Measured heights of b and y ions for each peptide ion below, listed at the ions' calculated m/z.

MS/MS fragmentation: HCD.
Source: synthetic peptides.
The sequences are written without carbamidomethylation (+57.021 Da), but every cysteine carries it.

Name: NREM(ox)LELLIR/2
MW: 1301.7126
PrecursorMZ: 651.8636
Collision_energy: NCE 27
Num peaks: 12
175.119 100 y1
271.151 8 b2
288.203 9 y2
400.194 6 b3
508.266 9 b8²⁺
514.371 72 y4
756.498 11 y6
789.356 43 b6
902.440 31 b7
1015.524 34 b8
1032.576 19 y8
1128.608 50 b9

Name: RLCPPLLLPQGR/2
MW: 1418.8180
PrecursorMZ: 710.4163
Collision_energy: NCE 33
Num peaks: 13
175.119 100 y1
232.140 18 y2
430.223 24 b3
457.252 38 y4
495.808 27 y9²⁺
570.336 15 y5
737.413 31 b6
850.497 37 b7
893.557 22 y8
963.581 80 b8
990.609 45 y9
1150.640 22 y10
1263.724 34 y11

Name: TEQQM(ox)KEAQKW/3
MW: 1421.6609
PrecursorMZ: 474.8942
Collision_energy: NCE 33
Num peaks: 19
205.097 53 y1
231.098 100 b2
333.192 87 y2
359.156 7 b3
395.216 15 y6²⁺
461.251 13 y3
468.734 15 y7²⁺
487.215 8 b4
532.288 39 y4
532.763 21 y8²⁺
596.793 55 y9²⁺
634.250 5 b5
661.314 72 y10²⁺
661.330 72 y5
762.345 9 b6
789.425 19 y6
936.461 13 y7
962.425 3 b8
1064.519 5 y8

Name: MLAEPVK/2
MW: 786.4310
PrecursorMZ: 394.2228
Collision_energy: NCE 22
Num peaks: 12
147.113 4 y1
245.132 23 b2
246.181 1 y2
316.169 2 b3
328.703 3 y6²⁺
343.234 18 y3
445.212 2 b4
472.277 4 y4
542.264 1 b5
543.314 100 y5
641.333 1 b6
656.398 50 y6

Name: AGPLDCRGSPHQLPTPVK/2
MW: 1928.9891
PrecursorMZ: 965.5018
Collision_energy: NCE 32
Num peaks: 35
129.066 2 b2
147.113 16 y1
226.119 5 b3
246.181 5 y2
343.234 100 y3
444.282 9 y4
541.334 85 y5
574.767 24 b11²⁺
638.796 67 b12²⁺
654.419 32 y6
695.338 62 b13²⁺
738.891 75 y13²⁺
743.865 10 b14²⁺
770.361 8 b7
782.477 7 y7
794.388 20 b15²⁺
796.404 3 y14²⁺
827.383 5 b8
842.915 2 b16²⁺
892.449 27 b17²⁺
901.473 23 y16²⁺
914.415 25 b9
919.536 2 y8
929.983 6 y17²⁺
1011.468 2 b10
1016.589 19 y9
1103.621 2 y10
1148.527 30 b11
1160.642 6 y11
1276.585 34 b12
1316.743 2 y12
1389.669 79 b13
1476.774 2 y13
1486.722 2 b14
1587.770 16 b15

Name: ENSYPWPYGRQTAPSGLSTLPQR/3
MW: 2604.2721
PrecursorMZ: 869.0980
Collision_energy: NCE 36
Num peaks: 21
175.119 11 y1
244.093 10 b2
303.178 1 y2
331.125 12 b3
400.230 12 y3
513.314 4 y4
614.362 4 y5
701.394 10 y6
784.929 6 y15²⁺
866.460 3 y16²⁺
871.500 7 y8
914.987 64 y17²⁺
958.532 7 y9
1008.026 11 y18²⁺
1055.584 30 y10
1056.553 100 y19²⁺
1126.621 5 y11
1138.085 3 y20²⁺
1181.601 5 y21²⁺
1227.669 4 y12
1355.728 4 y13

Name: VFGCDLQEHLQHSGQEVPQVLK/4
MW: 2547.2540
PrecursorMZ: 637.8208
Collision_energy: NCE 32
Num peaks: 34
147.113 27 y1
244.166 3 y4²⁺
247.144 35 b2
260.197 27 y2
292.692 3 y5²⁺
304.166 5 b3
359.265 10 y3
487.324 3 y4
584.377 77 y5
611.333 16 y11²⁺
657.353 11 y17³⁺
664.309 2 b11²⁺
675.362 5 y12²⁺
683.445 12 y6
695.696 11 y18³⁺
731.904 6 y13²⁺
749.039 19 y19³⁺
768.046 100 y20³⁺
800.434 27 y14²⁺
817.069 42 y21³⁺
820.366 4 b7
864.955 19 y15²⁺
928.984 15 y16²⁺
933.415 15 b16²⁺
940.546 3 y8
985.526 10 y17²⁺
997.568 19 y9
1043.040 20 y18²⁺
1084.600 15 y10
1095.505 2 b19²⁺
1123.055 3 y19²⁺
1151.566 3 y20²⁺
1221.659 6 y11
1349.717 3 y12

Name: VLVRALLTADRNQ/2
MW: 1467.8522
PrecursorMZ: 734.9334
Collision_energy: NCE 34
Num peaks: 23
147.076 28 y1
213.160 64 b2
261.119 14 y2
312.228 5 b3
417.220 100 y3
468.329 34 b4
532.247 12 y4
539.366 7 b5
579.323 13 y10²⁺
603.284 16 y5
604.877 68 b11²⁺
628.857 9 y11²⁺
652.450 17 b6
661.899 50 b12²⁺
685.399 7 y12²⁺
704.332 37 y6
765.535 40 b7
817.416 39 y7
866.582 18 b8
930.500 33 y8
937.619 17 b9
1001.537 60 y9
1052.646 96 b10

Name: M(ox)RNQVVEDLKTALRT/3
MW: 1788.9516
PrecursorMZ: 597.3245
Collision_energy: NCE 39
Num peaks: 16
120.066 28 y1
273.626 9 b4²⁺
345.219 10 y6²⁺
401.761 6 y7²⁺
418.187 9 b3
437.216 6 b7²⁺
460.288 40 y4
546.245 32 b4
561.336 100 y5
645.314 29 b5
689.430 39 y6
744.382 7 b6
802.515 10 y7
917.541 10 y8
988.452 18 b8
1046.584 14 y9

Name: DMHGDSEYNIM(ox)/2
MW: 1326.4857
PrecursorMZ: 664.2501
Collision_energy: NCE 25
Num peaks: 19
166.053 100 y1
247.075 1 b2
279.137 46 y2
384.134 4 b3
386.632 1 b7²⁺
393.180 7 y3
441.155 1 b4
468.164 3 b8²⁺
525.185 12 b9²⁺
556.182 3 b5
556.244 2 y4
581.727 5 b10²⁺
643.214 3 b6
685.286 1 y5
772.257 14 b7
935.320 15 b8
1049.363 48 b9
1081.426 1 y9
1162.447 33 b10

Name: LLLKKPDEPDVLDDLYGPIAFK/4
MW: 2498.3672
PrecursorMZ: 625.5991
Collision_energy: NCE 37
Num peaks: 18
147.113 59 y1
227.175 68 b2
288.181 26 y5²⁺
294.181 38 y2
365.218 60 y3
398.224 12 y7²⁺
478.302 16 y4
575.355 92 y5
596.449 15 b5
624.864 42 b11²⁺
632.377 100 y6
681.406 16 b12²⁺
738.919 29 b13²⁺
795.440 94 y7
796.432 70 b14²⁺
937.572 15 b8
1023.551 18 y9
1149.651 13 b10

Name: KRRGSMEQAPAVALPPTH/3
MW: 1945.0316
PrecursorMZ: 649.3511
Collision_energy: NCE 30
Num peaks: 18
156.077 100 y1
257.124 2 y2
354.177 9 y3
423.224 3 b7²⁺
451.230 35 y4
487.253 3 b8²⁺
522.772 4 b9²⁺
564.314 3 y5
606.817 5 b11²⁺
635.351 4 y6
656.351 15 b12²⁺
691.870 33 b13²⁺
734.420 21 y7
748.412 59 b14²⁺
796.938 6 b15²⁺
895.988 14 b17²⁺
902.509 2 y9
1141.589 6 b10

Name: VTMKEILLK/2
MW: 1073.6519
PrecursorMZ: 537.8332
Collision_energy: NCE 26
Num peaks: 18
147.113 42 y1
201.123 31 b2
260.197 18 y2
372.255 2 y6²⁺
373.281 7 y3
408.238 2 b7²⁺
437.775 40 y7²⁺
460.259 2 b4
486.365 7 y4
488.299 100 y8²⁺
589.301 6 b5
615.408 16 y5
702.385 14 b6
743.503 27 y6
815.470 29 b7
874.543 55 y7
928.554 25 b8
975.591 16 y8